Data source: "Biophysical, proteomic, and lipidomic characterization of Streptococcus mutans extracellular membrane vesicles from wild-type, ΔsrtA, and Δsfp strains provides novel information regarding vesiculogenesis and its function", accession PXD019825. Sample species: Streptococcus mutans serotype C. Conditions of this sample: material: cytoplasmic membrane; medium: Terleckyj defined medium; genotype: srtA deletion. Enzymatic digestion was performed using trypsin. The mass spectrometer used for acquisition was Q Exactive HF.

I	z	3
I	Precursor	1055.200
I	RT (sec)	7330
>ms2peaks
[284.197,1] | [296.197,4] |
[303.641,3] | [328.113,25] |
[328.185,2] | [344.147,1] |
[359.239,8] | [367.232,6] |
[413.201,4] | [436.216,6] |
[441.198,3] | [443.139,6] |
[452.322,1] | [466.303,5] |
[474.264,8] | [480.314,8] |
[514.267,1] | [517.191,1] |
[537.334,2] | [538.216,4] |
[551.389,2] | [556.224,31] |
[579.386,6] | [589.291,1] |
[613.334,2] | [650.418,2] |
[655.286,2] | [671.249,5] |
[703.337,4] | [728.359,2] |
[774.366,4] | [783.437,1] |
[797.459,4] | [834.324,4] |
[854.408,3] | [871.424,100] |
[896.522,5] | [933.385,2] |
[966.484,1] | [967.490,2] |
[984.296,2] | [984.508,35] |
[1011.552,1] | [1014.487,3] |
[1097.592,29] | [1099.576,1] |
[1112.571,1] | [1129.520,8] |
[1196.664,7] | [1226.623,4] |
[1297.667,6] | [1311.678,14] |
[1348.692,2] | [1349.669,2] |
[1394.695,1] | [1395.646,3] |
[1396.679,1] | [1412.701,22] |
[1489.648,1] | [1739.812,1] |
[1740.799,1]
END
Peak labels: 359.239: y3, 474.264: y4, 589.291: y5, 703.337: y6, 774.366: y7, 871.424: y8, 436.216: y8(2+), 984.508: y9, 1097.592: y10, 1196.664: y11, 1311.678: y12, 284.197: b3, 480.314: b5, 579.386: b6, 650.418: b7, 797.459: b8, 896.522: b9, 1011.552: b10, 1226.623: b12, 1297.667: b13, 1412.701: b14, 1739.812: b17, 854.408: y8-NH3, 966.484: y9-H2O, 967.490: y9-NH3, 1394.695: b14-H2O, 452.322: a5, 551.389: a6, 296.197: internal PVV, 328.113: internal DPD, 328.185: internal IDV, 344.147: internal DDI, 367.232: internal GIPV, 441.198: internal PDDI, 443.139: internal DPDD, 514.267: internal PVVAM[Oxidation], 556.224: internal PDDID, 613.334: internal PVVAM[Oxidation]V, 655.286: internal PDDIDV
Top hit: LGIPVVAM[Oxidation]VDTNADPDDIDVIIPANDDAIR, 99%
Mods: oxidation on M8; Monoisotopic mass: 3162.5755 Da; Share of listed intensity explained: 86%; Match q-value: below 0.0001; Protein match: Small ribosomal subunit protein uS2 (rpsB, Q8DS11); Location: 179-208; Taxon: Streptococcus mutans; Precursor neutral mass: 3162.578 Da; Order not fixed by the main ion series: L1-I3, P4-V5, T11-N12, P15-D17, A28-R30